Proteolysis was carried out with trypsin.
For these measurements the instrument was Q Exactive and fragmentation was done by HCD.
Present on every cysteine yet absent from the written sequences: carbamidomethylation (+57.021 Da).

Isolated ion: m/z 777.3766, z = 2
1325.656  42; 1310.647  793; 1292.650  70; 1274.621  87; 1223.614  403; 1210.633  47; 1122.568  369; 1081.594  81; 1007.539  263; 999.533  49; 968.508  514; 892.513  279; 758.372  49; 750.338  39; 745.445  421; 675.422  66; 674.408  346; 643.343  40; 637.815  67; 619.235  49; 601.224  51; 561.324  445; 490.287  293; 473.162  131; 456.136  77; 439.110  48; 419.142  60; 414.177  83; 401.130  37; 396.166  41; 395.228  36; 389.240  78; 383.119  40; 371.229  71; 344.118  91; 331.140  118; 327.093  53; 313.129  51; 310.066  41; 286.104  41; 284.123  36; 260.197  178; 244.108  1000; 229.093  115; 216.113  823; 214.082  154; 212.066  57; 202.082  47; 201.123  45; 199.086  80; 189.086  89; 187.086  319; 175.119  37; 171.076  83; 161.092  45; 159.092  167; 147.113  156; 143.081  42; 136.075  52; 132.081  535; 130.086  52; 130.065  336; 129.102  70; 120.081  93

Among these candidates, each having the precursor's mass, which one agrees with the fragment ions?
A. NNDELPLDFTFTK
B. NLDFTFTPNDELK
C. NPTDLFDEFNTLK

The answer is A.

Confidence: secure, 99%
Ions assigned:
y1+ 147.113
y3+ 395.228
y5+ 643.343
y6+ 758.372
y8+ 968.508
y9+ 1081.594
y10+ 1210.633
y11+ 1325.656
b2+ 229.093
b3+ 344.118
b4+ 473.162
y1-H2O+ 129.102
y1-NH3+ 130.086
b2-NH3+ 212.066
b3-NH3+ 327.093
b4-NH3+ 456.136
immonium F 120.081